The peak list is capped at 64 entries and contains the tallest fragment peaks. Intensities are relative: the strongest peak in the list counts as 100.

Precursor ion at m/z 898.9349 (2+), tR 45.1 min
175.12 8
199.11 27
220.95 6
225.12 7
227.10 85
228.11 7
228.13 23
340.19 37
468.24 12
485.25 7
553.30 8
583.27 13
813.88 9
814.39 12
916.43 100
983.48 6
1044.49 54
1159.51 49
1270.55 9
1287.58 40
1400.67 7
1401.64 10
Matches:
1. VAPEIQDGAPNGYYFR (0.99)
Molecular formula: C82H117N21O25 | Bonds covered: 8 of 15 | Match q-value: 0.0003 | Precursor neutral mass: 1795.855 Da | Order not shown by the fragments: V1-A2, P3-E4, G8-A9, P10-Y13, Y14-F15
Ions assigned: 175.12 -> y1 | 485.25 -> y3 | 916.43 -> y7 | 1044.49 -> y9 | 1159.51 -> y10 | 1287.58 -> y11 | 1400.67 -> y12 | 813.88 -> y14 2+ | 1270.55 -> y11-NH3 | 199.11 -> internal-PE-CO | 227.10 -> internal-PE | 340.19 -> internal-PEI | 468.24 -> internal-PEIQ | 583.27 -> internal-PEIQD

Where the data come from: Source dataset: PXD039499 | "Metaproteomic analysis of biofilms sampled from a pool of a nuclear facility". The sample: organism: biofilm bacterial community (Sphingomonas, Caulobacter, Acidovorax); material: biofilm scraped from pool wall; setting: storage pool for radioactive materials in a nuclear facility. Protein cleavage by trypsin. Acquisition was done on Q Exactive HF.